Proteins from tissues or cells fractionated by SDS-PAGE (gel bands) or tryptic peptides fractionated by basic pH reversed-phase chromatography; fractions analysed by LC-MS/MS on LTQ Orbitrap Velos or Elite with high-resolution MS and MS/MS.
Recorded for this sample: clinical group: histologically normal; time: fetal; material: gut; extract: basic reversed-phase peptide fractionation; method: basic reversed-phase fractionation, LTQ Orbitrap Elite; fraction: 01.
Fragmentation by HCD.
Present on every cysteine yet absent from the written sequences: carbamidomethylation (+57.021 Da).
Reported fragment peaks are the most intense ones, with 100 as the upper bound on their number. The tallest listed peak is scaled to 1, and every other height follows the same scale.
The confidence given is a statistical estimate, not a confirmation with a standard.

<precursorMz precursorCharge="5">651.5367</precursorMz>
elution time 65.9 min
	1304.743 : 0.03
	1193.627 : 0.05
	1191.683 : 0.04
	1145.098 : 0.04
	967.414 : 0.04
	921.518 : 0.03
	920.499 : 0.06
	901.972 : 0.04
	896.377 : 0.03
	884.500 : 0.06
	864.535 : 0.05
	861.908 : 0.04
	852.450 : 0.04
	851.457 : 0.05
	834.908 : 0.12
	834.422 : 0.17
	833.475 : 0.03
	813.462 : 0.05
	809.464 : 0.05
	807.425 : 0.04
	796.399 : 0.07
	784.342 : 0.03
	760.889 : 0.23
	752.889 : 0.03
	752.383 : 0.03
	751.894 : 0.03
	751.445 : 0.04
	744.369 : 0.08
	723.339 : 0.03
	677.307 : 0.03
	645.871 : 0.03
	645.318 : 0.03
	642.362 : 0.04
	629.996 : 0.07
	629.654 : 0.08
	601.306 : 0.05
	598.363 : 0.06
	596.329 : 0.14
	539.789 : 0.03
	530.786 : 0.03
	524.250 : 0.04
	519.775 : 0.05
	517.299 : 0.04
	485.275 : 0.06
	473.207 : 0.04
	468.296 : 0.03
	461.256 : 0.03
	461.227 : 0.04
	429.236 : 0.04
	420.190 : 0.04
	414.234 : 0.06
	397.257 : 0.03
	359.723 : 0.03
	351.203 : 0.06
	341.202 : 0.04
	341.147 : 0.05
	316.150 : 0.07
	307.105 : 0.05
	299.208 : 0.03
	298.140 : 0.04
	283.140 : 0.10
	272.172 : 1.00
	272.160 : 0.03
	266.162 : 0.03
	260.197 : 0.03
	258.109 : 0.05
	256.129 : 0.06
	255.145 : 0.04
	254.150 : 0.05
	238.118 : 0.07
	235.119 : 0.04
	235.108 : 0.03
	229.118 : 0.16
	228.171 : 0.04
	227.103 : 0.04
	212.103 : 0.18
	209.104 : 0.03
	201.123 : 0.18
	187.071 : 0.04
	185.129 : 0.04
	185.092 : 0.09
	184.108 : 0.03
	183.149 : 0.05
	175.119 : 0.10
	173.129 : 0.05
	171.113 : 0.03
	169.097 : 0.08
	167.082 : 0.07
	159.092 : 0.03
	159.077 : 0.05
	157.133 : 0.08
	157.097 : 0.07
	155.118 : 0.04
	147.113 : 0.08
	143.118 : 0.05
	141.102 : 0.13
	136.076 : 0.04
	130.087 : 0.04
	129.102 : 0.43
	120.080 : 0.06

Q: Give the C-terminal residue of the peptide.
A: L/I (leucine or isoleucine).

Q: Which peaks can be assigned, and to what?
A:
| m/z | ion |
|---|---|
| 141.102 | b3-H2O(2+) |
| 228.171 | b2 |
| 254.150 | internal ALS-H2O |
| 258.109 | internal ADA |
| 260.197 | y2 |
| 272.160 | internal ALS |
| 283.140 | internal PNA |
| 298.140 | internal LSD-H2O |
| 299.208 | b3 |
| 316.150 | internal LSD |
| 341.202 | b7-H2O(2+) |
| 351.203 | y6-NH3(2+) |
| 359.723 | y6(2+) |
| 397.257 | y3 |
| 414.234 | b4 |
| 429.236 | internal LSDL |
| 468.296 | y4 |
| 485.275 | b5 |
| 517.299 | y9(2+) |
| 596.329 | b12(2+) |
| 598.363 | b6 |
| 645.871 | b13(2+) |
| 751.894 | b15-H2O(2+) |
| 752.383 | b15-NH3(2+) |
| 752.889 | b15-NH3(2+) isotope |
| 760.889 | b15(2+) |
| 813.462 | b8 |
| 833.475 | y7 |
| 834.422 | b16(2+) |
| 884.500 | b9 |
| 920.499 | y8 |
| 1304.743 | y12 |

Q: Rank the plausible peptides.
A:
  KVADALTNAVAHVDDM[+15.9949]PNALSALSDLHAHKL, 0.99

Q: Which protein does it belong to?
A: Hemoglobin subunit alpha (HBA1, P69905), residues 62 to 92.

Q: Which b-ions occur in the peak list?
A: b2, b3, b4, b5, b6, b8, b9, b12, b13, b15 and b16.